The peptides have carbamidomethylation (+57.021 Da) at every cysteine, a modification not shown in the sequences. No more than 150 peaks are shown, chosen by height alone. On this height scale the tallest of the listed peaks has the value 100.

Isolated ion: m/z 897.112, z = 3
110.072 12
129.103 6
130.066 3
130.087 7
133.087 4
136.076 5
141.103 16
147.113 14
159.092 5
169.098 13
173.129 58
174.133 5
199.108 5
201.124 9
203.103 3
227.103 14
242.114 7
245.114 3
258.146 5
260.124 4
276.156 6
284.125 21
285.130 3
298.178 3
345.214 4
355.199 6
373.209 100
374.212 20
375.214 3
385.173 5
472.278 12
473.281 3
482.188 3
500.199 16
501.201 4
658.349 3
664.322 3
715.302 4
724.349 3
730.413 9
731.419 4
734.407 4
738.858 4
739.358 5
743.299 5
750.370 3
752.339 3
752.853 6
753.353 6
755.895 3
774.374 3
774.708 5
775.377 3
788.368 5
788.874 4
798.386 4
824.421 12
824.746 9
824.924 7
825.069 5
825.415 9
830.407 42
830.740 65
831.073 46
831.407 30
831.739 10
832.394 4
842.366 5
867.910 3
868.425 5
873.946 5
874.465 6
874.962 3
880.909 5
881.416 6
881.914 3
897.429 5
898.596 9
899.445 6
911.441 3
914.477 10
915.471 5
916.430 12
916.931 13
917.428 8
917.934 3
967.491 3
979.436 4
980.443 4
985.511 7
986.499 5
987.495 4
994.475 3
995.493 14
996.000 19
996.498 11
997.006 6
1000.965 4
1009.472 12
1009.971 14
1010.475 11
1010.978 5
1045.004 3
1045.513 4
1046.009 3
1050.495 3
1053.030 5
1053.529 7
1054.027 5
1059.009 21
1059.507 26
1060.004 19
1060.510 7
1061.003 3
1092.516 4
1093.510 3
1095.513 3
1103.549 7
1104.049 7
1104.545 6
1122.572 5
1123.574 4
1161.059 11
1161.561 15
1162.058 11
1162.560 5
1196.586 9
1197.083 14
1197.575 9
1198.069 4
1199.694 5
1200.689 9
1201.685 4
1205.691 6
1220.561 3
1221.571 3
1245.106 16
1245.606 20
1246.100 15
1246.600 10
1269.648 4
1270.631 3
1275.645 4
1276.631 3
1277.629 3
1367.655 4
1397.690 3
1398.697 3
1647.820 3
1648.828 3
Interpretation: SLPADTDGWVHLQFHAGQAWVPEK (very strong)
Modifications: none; Molecular formula: C124H177N33O35; Calculated monoisotopic mass: 2688.3085 Da; Intensity explained: 62%; Source protein: Developmental pluripotency-associated protein 4 (DPPA4, Q7L190); Taxon: Homo sapiens; Precursor neutral mass: 2688.314 Da
Fragment assignments:
- 147.11: y1
- 276.16: y2
- 373.21: y3
- 472.28: y4
- 658.35: y5
- 914.48: y8
- 985.51: y9
- 1122.57: y10
- 1269.65: y11
- 1397.69: y12
- 755.90: y13++
- 1647.82: y14
- 824.42: y14++
- 873.95: y15++
- 1053.03: y18++
- 1103.55: y19++
- 1161.06: y20++
- 1196.59: y21++
- 1245.11: y22++
- 830.41: y22+++
- 201.12: b2
- 298.18: b3
- 129.10: y1-H2O
- 130.09: y1-NH3
- 258.15: y2-H2O
- 130.07: y2-NH3++
- 355.20: y3-H2O
- 967.49: y9-H2O
- 986.50: y17-H2O++
- 173.13: a2
- 141.10: int PA-CO
- 169.10: int PA
- 199.11: int PE-CO
- 227.10: int PE
- 284.13: int PAD
- 385.17: int PADT
- 500.20: int PADTD
- 110.07: immonium H
- 159.09: immonium W
- 174.13: a2 isotope
- 285.13: int PAD isotope
- 374.21: y3 isotope
- 375.21: y3 2nd isotope
- 473.28: y4 isotope
- 501.20: int PADTD isotope
- 824.92: y14++ isotope
- 830.74: y22+++ isotope
- 831.07: y22+++ 2nd isotope
- 831.41: y22+++ 3rd isotope
- 1053.53: y18++ isotope
- 1054.03: y18++ 2nd isotope
- 1104.05: y19++ isotope
- 1104.55: y19++ 2nd isotope
- 1123.57: y10 isotope
- 1161.56: y20++ isotope
- 1162.06: y20++ 2nd isotope
- 1162.56: y20++ 3rd isotope
- 1197.08: y21++ isotope
- 1197.58: y21++ 2nd isotope
- 1198.07: y21++ 3rd isotope
- 1245.61: y22++ isotope
- 1246.10: y22++ 2nd isotope
- 1246.60: y22++ 3rd isotope
- 1398.70: y12 isotope
- 1648.83: y14 isotope

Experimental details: Species: Homo sapiens. Sample details: material: cultured cells; method: SILAC triplex (light, medium, heavy), Q Exactive HCD DDA; mixed cell types: embryonic stem cells, embryonic stem cell-derived MSC, bone marrow-derived MSC; extract: chromatin-bound protein fraction; fraction: 4. The protease used was trypsin. Ion dissociation was performed by HCD.